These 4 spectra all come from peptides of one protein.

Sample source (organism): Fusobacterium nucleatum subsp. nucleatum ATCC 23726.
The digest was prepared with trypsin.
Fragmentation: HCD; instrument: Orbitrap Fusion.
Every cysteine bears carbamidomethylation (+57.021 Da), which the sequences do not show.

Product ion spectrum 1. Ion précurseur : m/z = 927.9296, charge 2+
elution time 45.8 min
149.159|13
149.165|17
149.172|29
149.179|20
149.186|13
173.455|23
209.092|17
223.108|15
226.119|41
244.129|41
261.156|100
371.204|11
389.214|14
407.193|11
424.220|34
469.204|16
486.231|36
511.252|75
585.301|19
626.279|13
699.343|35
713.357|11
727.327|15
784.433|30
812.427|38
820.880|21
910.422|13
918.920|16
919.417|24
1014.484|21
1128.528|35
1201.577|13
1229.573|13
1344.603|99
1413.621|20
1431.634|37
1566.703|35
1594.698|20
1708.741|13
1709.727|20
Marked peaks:
* 244.129 = y2-17
* 261.156 = y2
* 371.204 = b3
* 407.193 = y3-17
* 424.220 = y3
* 469.204 = b4-17
* 486.231 = b4
* 511.252 = y4
* 585.301 = b5
* 626.279 = y5
* 699.343 = b6
* 727.327 = y6
* 784.433 = a7
* 812.427 = b7
* 820.880 = y14^2+
* 910.422 = b8-17
* 918.920 = parent-18^2+
* 919.417 = parent-17^2+
* 1014.484 = b9
* 1128.528 = b10
* 1201.577 = a11
* 1229.573 = b11
* 1344.603 = b12
* 1413.621 = b13-18
* 1431.634 = b13
* 1566.703 = a14
* 1594.698 = b14
* 1708.741 = b15
Best candidate: VDRDVNLDSNTDSYNK
Chance of being right: 99%

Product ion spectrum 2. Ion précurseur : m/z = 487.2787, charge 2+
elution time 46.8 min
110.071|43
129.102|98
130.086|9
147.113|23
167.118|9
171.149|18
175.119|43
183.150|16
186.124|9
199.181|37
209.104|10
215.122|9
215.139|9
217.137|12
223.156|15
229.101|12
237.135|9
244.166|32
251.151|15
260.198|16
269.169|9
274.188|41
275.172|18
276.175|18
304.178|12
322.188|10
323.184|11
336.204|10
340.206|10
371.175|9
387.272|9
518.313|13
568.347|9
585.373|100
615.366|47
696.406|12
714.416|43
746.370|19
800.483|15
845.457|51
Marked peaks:
* 175.119 = y1
* 274.188 = y2
* 371.175 = b3-18
* 568.347 = y5-17
* 585.373 = y5
* 696.406 = y6-18
* 714.416 = y6
* 845.457 = y7
Best candidate: KMEPLTVR
Chance of being right: 99%
Another precursor seems to contribute: VVHLAHGKPMIVR (3+), giving b3 336.204, y3 387.272, y4 518.313, y5 615.366, y7 800.483

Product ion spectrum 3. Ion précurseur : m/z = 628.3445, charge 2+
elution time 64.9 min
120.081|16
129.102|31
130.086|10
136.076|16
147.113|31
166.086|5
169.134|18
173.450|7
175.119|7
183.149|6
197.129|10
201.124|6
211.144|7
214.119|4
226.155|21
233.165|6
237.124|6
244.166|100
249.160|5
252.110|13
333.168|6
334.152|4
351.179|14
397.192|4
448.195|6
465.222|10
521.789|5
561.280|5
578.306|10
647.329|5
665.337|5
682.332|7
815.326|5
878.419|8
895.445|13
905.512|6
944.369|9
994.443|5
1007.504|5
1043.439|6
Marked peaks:
* 120.081 = imm F
* 129.102 = y1-18
* 130.086 = y1-17
* 147.113 = y1
* 169.134 = int. VP-28
* 197.129 = int. VP
* 201.124 = int. LS
* 214.119 = b2
* 226.155 = y2-18
* 244.166 = y2
* 252.110 = int. NH
* 334.152 = b3-17
* 351.179 = b3
* 448.195 = b4-17
* 465.222 = b4
* 521.789 = y9^2+
* 561.280 = b5-17
* 578.306 = b5
* 647.329 = b6-18
* 665.337 = b6
* 895.445 = b8-18
* 905.512 = y8
Best candidate: VNHNLSFTVPK
Chance of being right: 99%

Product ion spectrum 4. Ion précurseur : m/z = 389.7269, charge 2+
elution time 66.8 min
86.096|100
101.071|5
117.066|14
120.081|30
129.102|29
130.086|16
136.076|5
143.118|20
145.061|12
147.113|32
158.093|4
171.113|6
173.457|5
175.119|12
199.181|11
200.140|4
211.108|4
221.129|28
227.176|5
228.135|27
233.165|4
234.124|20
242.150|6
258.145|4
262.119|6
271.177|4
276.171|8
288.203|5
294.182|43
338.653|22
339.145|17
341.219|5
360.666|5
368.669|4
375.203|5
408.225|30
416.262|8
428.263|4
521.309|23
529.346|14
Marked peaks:
* 86.096 = imm L/I
* 117.066 = a2
* 120.081 = imm F
* 129.102 = y1-18
* 130.086 = y1-17
* 143.118 = int. GI-28
* 145.061 = b2
* 147.113 = y1
* 171.113 = int. GI
* 199.181 = int. II-28
* 200.140 = int. IN-28
* 227.176 = int. II
* 228.135 = int. IN
* 234.124 = int. NF-28
* 258.145 = b3
* 262.119 = int. NF
* 276.171 = y2-18
* 294.182 = y2
* 341.219 = int. IIN
* 375.203 = int. INF
* 408.225 = y3
* 521.309 = y4
Best candidate: SGIINFK
Chance of being right: 99%

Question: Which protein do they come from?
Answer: Autotransporter beta-domain protein (HMPREF0397_0488, D5RBA3).